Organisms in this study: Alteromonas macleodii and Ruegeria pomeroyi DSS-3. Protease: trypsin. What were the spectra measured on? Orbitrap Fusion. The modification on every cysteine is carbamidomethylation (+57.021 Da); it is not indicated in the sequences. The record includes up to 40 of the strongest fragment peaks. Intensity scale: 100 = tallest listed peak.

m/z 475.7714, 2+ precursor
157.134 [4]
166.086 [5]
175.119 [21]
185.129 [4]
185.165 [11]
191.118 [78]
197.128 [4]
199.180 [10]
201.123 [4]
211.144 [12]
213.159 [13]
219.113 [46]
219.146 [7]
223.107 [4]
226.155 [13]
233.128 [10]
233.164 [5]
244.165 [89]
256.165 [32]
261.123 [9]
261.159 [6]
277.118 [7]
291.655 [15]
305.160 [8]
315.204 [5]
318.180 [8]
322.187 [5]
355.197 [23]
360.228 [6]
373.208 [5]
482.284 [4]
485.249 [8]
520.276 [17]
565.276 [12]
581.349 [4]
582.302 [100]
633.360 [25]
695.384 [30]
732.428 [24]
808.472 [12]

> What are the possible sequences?
AFVLFEPK (secure)

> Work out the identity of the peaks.
244.165 -> y2, 373.208 -> y3, 520.276 -> y4, 633.360 -> y5, 732.428 -> y6, 219.113 -> b2, 318.180 -> b3, 226.155 -> y2-H2O, 355.197 -> y3-H2O, 191.118 -> a2, 185.165 -> VL-CO internal, 213.159 -> VL internal, 233.164 -> LF-CO internal, 261.159 -> LF internal, 277.118 -> FE internal, 360.228 -> FVL internal
Likely interfering peptide: AAILPYFR/2 at m/z 475.78, with 175.119 -> y1, 256.165 -> b3, 322.187 -> y2, 485.249 -> y3, 582.302 -> y4, 695.384 -> y5, 808.472 -> y6